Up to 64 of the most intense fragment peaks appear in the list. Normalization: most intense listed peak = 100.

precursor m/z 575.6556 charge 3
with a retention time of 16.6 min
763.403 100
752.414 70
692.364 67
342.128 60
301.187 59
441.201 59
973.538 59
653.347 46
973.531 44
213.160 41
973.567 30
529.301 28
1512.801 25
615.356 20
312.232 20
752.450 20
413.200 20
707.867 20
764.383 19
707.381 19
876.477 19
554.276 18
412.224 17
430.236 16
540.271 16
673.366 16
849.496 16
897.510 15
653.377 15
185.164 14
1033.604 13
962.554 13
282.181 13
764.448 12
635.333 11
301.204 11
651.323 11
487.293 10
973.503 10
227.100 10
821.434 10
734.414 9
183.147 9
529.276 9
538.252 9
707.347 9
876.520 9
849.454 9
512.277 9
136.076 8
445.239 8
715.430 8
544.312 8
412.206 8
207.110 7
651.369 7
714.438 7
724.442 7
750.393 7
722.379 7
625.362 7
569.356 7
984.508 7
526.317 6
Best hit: LVVPEDVPIAYVEPGK
Probability: 99%
Elemental formula: C81H129N17O24
Precursor mass error: +3.1 ppm
Taxon: Pseudomonas syringae
Precursor neutral mass: 1723.945 Da
Peaks accounted for: 136.076 Imm-Y, 185.164 a2, 213.160 b2, 282.181 PIA internal, 301.187 y3, 312.232 b3, 342.128 PED internal, 412.224 y4-H2O, 413.200 y4-NH3, 430.236 y4, 441.201 VPED internal, 512.277 y5-NH3, 529.301 y5, 538.252 PEDVP internal, 544.312 PIAYV internal, 625.362 a6, 635.333 b6-H2O, 653.347 b6, 692.364 y6, 734.414 b7-H2O, 752.414 b7, 763.403 y7, 876.477 y8, 962.554 b9, 973.538 y9, 1033.604 b10, 1512.801 y14

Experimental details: Organism of origin: Pseudomonas syringae. Culture supernatants concentrated (3 kDa), acetone precipitated, solubilized in urea/thiourea/CHAPS, trypsin digested; micro-LC C18, TripleTOF 5600+, DDA and DIA (SWATH) label-free. Digestion protease: trypsin. Mass spectrometer: TripleTOF 5600.